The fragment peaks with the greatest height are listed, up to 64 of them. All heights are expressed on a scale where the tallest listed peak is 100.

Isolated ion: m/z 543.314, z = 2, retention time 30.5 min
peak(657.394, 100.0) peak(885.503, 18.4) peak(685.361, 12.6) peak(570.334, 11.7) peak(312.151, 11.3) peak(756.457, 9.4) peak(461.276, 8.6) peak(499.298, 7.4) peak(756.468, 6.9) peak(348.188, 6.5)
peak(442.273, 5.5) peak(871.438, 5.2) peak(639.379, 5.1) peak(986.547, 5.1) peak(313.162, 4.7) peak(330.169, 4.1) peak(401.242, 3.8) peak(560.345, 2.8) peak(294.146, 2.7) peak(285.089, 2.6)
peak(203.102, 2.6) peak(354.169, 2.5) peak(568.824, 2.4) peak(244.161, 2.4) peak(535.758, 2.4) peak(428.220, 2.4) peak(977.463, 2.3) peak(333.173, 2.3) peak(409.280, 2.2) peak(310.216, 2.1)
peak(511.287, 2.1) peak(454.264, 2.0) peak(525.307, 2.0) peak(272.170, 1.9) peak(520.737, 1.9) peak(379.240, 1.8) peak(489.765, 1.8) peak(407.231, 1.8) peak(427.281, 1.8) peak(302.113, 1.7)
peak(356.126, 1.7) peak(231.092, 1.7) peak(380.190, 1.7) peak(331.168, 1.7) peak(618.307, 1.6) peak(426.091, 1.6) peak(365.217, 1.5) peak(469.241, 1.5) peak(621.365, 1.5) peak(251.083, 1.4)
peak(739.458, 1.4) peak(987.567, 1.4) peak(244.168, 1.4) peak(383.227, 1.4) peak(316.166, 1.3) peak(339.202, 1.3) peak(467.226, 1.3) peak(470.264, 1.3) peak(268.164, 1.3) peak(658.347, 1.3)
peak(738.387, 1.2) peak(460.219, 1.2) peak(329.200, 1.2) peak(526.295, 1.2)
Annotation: y4 at 348.188 | y5 at 461.276 | y6 at 560.345 | y7 at 657.394 | y7^2+ at 329.200 | y8 at 756.457 | y9 at 885.503 | y10 at 986.547 | b3 at 330.169 | b5 at 526.295 | y7-18 at 639.379 | b3-18 at 312.151 | int PVL at 310.216 | int VPVL at 409.280 | int PVLGS at 454.264 | int PVLGSG at 511.287
Leading candidate: VTEVPVLGSGK
Reliability: firm
Chemical formula: C48H84N12O16 | From protein: Acyl-acyl carrier protein synthetase (CCNA_01807, A0A0H3C7G6) | Neutral mass: 1084.613 Da | Order taken from the database: G8-K11

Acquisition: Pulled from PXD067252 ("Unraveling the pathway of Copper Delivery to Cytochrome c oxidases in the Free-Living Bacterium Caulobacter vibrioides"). Sample from Caulobacter vibrioides NA1000. Conditions of this sample: strain: NA1000; material: whole cells. The digestion used trypsin. Source instrument: timsTOF Pro.